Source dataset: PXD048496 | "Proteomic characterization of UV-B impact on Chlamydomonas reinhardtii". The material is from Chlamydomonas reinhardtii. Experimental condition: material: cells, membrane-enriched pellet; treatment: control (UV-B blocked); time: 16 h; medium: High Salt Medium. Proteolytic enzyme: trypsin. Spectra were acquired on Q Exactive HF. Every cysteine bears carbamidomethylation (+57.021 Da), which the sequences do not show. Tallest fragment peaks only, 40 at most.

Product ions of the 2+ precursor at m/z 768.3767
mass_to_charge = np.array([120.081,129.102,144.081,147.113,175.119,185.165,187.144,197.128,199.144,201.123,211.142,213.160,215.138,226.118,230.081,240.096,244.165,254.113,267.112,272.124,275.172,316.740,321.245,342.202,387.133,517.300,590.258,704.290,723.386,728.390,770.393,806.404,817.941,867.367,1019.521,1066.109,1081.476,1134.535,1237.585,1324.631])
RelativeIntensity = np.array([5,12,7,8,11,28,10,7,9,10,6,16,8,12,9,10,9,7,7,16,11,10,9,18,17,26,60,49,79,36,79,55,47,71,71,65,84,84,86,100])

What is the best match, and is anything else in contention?
VIELDVYNGPECK (99%)

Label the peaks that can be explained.
y(1)-H2O+ 129.102; y(1)+ 147.113; a(2)+ 185.165; b(2)+ 213.160; b(3)+ 342.202; int PEC 387.133; y(5)+ 590.258; y(7)+ 867.367

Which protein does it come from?
Phosphoinositide phospholipase C (plc, I6PEB9), residues 75 to 87.

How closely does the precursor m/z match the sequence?
By calculation the m/z is 768.3741, which means an error of +3.3 ppm.